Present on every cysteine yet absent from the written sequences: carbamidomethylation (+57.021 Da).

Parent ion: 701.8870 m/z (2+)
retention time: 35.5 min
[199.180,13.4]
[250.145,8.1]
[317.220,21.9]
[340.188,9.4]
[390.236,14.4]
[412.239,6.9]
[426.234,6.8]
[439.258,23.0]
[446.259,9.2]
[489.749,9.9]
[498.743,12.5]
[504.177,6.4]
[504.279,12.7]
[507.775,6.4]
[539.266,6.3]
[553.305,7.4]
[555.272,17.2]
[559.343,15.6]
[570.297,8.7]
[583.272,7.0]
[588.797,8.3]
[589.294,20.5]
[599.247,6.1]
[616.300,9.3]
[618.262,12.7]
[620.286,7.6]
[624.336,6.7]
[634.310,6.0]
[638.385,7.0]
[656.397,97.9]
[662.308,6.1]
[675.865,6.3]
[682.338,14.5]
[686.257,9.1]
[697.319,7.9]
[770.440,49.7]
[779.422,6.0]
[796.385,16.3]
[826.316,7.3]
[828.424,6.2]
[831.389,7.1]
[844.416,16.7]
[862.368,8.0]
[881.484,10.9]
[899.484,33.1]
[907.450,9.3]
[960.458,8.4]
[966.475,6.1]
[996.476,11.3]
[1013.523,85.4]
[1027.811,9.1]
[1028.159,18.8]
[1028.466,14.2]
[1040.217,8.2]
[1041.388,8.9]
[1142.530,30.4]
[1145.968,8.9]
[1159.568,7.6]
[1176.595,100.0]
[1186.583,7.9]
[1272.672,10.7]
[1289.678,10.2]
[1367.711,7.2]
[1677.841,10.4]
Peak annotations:
317.220 → y3
446.259 → y4
559.343 → y5
656.397 → y6
770.440 → y7
899.484 → y8
1013.523 → y9
1176.595 → y10
588.797 → y10^2+
1289.678 → y11
390.236 → b3
504.279 → b4
844.416 → b7
638.385 → y6-H2O
881.484 → y8-H2O
1159.568 → y10-NH3
616.300 → b5-NH3
199.180 → a2
340.188 → int(PLE)
Best hit: IIYNENPLEVAK
Chance of being right: 0.99
Close rivals: n/a
Calculated mass: 1401.7504 Da; Precursor error: +6.5 ppm; Matched intensity: 54%; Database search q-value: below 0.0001; Protein match: 1-(5-phosphoribosyl)-5-[(5-phosphoribosylamino)methylideneamino] imidazole-4-carboxamide isomerase (hisA, A5FFX7); Position in protein: 26-37; Observed mass: 1401.759 Da

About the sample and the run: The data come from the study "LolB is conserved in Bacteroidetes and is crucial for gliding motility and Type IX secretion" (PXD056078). Sample source (organism): Flavobacterium johnsoniae. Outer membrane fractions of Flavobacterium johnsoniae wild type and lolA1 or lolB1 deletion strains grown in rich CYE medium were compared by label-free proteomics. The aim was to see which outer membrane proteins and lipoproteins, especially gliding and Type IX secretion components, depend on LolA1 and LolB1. Proteins were cut into peptides with trypsin. The peptides were measured on timsTOF Pro.